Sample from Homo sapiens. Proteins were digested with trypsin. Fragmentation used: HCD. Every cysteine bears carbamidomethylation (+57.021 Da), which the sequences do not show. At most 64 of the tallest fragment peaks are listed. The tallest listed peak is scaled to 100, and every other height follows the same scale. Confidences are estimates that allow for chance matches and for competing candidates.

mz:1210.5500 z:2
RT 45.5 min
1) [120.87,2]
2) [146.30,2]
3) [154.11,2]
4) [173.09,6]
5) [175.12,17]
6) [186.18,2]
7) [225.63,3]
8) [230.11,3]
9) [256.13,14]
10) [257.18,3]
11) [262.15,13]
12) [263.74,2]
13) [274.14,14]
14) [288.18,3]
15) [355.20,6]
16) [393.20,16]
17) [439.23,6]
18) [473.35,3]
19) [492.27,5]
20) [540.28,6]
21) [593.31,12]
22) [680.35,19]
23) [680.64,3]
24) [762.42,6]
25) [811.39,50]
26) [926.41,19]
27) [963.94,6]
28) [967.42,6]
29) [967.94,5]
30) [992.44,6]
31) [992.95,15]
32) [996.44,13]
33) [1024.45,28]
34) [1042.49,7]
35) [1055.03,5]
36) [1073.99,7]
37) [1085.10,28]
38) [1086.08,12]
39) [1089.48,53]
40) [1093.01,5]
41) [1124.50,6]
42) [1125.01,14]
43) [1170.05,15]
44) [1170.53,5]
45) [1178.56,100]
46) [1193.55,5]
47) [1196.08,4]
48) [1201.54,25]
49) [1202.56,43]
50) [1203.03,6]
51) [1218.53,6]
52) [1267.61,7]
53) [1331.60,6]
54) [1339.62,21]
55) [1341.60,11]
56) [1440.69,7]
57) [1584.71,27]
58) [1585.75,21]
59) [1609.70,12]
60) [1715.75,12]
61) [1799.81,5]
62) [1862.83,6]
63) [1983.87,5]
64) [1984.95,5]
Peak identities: p-CH4SO++ 1178.56, y9 1089.48, y7 811.39, y10 1202.56, y19++ 1024.45, y14 1584.71, p-H2O++ 1201.54, y11 1339.62, y6 680.35, y8 926.41, y1 175.12, y3 393.20, y19-CH4SO++ isotope 992.95, b3-H2O 256.13, b3 274.14, y2 262.15, y15 1715.75, y5 593.31, b16 1609.70, y12 1440.69, y20++ 1073.99, b4-H2O 355.20, y19-CH4SO++ 992.44, y16 1862.83, y17++ 967.42, b7-H2O 540.28, b2 173.09, b13 1218.53, int STHI 439.23, y21++ 1124.50, b14 1331.60, y4 492.27
Likeliest peptide: TATVGGAM[Oxidation]MGSTHIYDMSTVMSR
Confidence in the match: 95%
Next best: TATVGGAMM[Oxidation]GSTHIYDMSTVMSR (prob. 5%)
Too few site-determining ions to place the modification firmly.
PTMs: oxidation on M8; Calculated mass: 2419.0640 Da; Explained intensity: 73%; Bond coverage: 19 of 22; Organism: Homo sapiens; Neutral mass: 2419.085 Da